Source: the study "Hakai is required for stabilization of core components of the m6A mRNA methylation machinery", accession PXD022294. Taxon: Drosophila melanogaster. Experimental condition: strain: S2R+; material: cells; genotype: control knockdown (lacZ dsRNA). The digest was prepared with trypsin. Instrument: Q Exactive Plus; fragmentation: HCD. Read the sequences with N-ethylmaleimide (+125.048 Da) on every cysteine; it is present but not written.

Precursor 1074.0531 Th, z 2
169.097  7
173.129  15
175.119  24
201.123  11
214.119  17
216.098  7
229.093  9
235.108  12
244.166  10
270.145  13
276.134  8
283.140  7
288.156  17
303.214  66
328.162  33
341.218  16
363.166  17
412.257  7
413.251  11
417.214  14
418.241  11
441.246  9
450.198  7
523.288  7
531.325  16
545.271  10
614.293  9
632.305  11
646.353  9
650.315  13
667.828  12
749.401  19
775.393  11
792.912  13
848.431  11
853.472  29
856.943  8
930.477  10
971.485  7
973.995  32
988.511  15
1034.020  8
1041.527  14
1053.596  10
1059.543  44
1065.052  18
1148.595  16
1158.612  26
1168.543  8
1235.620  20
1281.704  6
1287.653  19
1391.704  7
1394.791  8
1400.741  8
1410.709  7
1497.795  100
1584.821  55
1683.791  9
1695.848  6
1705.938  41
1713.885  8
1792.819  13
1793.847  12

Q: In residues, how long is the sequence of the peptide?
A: The peptide is 19 residues long.

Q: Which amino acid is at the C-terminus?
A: Arginine, R.

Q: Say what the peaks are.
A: 173.129 a(2), 175.119 y(1), 201.123 b(2), 214.119 internal NV, 216.098 internal QS, 235.108 internal SF, 270.145 b(3)-H2O, 276.134 internal FQ, 288.156 b(3), 303.214 y(2), 363.166 internal SFQ, 417.214 b(4)-H2O, 418.241 y(3), 450.198 internal SFQS, 531.325 y(4), 545.271 b(5)-H2O, 632.305 b(6)-H2O, 646.353 y(5), 650.315 b(6), 749.401 y(13)²⁺, 775.393 y(6), 792.912 y(14)²⁺, 848.431 y(15)-NH3²⁺, 856.943 y(15)²⁺, 930.477 y(16)²⁺, 971.485 b(9)-H2O, 973.995 y(17)²⁺, 988.511 y(8), 1041.527 y(9)-H2O, 1059.543 y(9), 1065.052 prec-H2O²⁺, 1158.612 y(10), 1287.653 y(11), 1400.741 y(12), 1497.795 y(13), 1584.821 y(14), 1695.848 y(15)-NH3

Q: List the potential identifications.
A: TVSFQSPIEVANVEDIDKR (prob. 0.99)

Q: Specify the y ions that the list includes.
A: y1, y2, y3, y4, y5, y6, y8, y9, y10, y11, y12, y13, y14, y15, y16 and y17.

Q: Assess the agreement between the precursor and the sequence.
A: By calculation the m/z is 1074.0526, which means an error of +0.5 ppm.

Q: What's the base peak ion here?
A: You are looking at y(13) at m/z 1497.795, which corresponds to the last 13 residues (PIEVANVEDIDKR), charge 1+.

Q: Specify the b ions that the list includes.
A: b2, b3 and b6.